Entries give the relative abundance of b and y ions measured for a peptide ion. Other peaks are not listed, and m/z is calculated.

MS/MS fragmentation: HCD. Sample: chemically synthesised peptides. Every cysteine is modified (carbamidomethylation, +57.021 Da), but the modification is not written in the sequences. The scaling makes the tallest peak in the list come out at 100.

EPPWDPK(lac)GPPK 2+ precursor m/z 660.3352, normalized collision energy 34
```
147.113 | 22 "y1";
227.103 | 6 "b2";
244.166 | 10 "y2";
324.155 | 12 "b3";
341.218 | 23 "y3";
348.208 | 6 "y6^2+";
398.240 | 11 "y4";
598.356 | 6 "y5";
695.409 | 100 "y6"
```

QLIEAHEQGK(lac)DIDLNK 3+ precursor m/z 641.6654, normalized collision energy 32
```
131.081 | 3 "y2^2+";
147.113 | 100 "y1";
242.150 | 9 "b2";
261.156 | 40 "y2";
301.679 | 4 "y5^2+";
346.690 | 1 "b6^2+";
355.234 | 2 "b3";
374.240 | 17 "y3";
489.267 | 12 "y4";
555.314 | 2 "b5";
602.351 | 34 "y5";
661.323 | 10 "b11^2+";
684.841 | 3 "y11^2+";
692.373 | 5 "b6";
717.378 | 18 "y6";
720.360 | 20 "y12^2+";
775.378 | 7 "b13^2+";
784.881 | 14 "y13^2+";
821.415 | 1 "b7";
841.423 | 19 "y14^2+";
888.942 | 5 "b15^2+";
974.515 | 9 "y8";
1006.495 | 24 "b9";
1102.574 | 1 "y9";
1231.616 | 14 "y10";
1439.713 | 3 "y12"
```

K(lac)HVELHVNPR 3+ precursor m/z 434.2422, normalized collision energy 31
```
175.119 | 85 "y1";
243.145 | 1 "y4^2+";
272.172 | 55 "y2";
311.675 | 22 "y5^2+";
338.182 | 64 "b2";
368.217 | 30 "y6^2+";
386.215 | 45 "y3";
408.722 | 27 "b6^2+";
437.251 | 7 "b3";
482.272 | 44 "y8^2+";
485.283 | 100 "y4";
515.277 | 3 "b8^2+";
550.802 | 33 "y9^2+";
566.293 | 34 "b4";
622.342 | 30 "y5";
679.377 | 21 "b5";
735.426 | 8 "y6";
816.436 | 5 "b6";
864.469 | 1 "y7";
963.537 | 5 "y8"
```